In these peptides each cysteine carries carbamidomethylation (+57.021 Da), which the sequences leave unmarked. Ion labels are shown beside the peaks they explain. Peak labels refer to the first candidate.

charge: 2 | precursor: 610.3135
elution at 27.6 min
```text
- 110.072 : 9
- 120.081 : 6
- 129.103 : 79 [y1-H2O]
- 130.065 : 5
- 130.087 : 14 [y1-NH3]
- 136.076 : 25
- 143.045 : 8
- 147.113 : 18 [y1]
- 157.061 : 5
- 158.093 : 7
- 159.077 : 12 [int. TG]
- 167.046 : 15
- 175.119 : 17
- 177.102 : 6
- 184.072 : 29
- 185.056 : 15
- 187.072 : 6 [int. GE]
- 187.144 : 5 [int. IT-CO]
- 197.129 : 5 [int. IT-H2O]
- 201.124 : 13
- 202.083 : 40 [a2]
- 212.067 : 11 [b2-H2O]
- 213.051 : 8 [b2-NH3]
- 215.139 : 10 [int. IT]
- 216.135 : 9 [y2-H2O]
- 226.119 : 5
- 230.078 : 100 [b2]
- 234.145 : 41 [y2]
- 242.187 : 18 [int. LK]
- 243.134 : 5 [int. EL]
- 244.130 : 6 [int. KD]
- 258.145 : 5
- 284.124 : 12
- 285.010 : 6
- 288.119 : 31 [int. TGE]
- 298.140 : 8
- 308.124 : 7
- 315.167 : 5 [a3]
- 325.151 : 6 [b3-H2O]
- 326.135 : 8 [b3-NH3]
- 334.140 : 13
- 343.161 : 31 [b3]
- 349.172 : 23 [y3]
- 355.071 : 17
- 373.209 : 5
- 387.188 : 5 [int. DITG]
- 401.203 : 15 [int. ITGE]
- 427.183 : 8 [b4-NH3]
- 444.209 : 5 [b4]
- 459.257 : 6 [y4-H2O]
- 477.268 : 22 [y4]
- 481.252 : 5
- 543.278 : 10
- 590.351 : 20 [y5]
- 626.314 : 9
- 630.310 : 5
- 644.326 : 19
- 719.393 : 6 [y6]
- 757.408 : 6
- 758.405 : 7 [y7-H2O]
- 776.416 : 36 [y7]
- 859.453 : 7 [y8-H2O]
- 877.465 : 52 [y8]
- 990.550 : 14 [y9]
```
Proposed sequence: NDITGELKDSK
How sure: 0.99
PTMs: none | Precursor error: +2.7 ppm | Bond coverage: 9 of 10 | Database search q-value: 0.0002 | Species: Mus musculus | Precursor neutral mass: 1218.612 Da

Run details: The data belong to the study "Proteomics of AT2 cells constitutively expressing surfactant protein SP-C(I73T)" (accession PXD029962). The sample material stems from Mus musculus. Sample conditions: strain: C57BL/6J; material: isolated lung alveolar type 2 cells; genotype: wild type (WT/CreERT). Peptides were produced with trypsin as the protease. Instrument: Q Exactive HF (fragmentation by HCD).